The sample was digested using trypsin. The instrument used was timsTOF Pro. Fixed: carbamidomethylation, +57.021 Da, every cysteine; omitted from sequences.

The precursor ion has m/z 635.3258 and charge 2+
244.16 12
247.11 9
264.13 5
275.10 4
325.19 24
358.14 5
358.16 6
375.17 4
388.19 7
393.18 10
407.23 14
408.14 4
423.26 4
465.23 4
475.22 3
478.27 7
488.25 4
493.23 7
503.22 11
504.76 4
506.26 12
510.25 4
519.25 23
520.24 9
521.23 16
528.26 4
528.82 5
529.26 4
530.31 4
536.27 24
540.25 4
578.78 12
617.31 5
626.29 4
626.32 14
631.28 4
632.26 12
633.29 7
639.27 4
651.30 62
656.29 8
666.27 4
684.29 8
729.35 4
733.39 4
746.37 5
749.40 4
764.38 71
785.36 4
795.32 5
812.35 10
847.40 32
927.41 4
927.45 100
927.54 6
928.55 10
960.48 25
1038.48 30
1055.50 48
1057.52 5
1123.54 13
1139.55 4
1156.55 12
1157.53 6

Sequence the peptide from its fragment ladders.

With m/z 635.3258 and charge 2+, the precursor has a neutral mass of 1268.637 Da.

y-ion ladder, read starting at the C-terminus, from H2O plus a proton (19.018):
y2 244.16: +225.14 = maybe K + P; order not shown
y3 407.23: +163.07 = Y
y4 536.27: +129.04 = E
y5 651.30: +115.03 = D
y6 764.38: +113.08 = L/I
y7 927.45: +163.07 = Y
y8 1055.50: +128.05 = Q
y9 1156.55: +101.05 = T
Difference between MH+ and the last y ion: 113.09 = L/I

The steps fix LTQYLDEY{225.14}, where a mass stands for residues that they leave open. L stands for leucine or isoleucine, which have the same mass.

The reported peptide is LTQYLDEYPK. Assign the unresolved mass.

225.14 = PK (calculated 225.148)
The peptide's calculated mass is 1268.629 Da.

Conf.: secure
Peak annotations: y2 (244.16) | b3-H2O (325.19) | int. LDE (358.16) | int. TQY-H2O (375.17) | int. TQY (393.18) | y3 (407.23) | int. DEY (408.14) | a4 (478.27) | b4-H2O (488.25) | b4 (506.26) | int. QYLD (520.24) | int. YLDE (521.23) | y8++ (528.26) | y4 (536.27) | y9++ (578.78) | p-H2O++ (626.32) | y5-H2O (633.29) | y5 (651.30) | y6-H2O (746.37) | y6 (764.38) | y7 (927.45) | y8-NH3 (1038.48) | y8 (1055.50) | y9 (1156.55)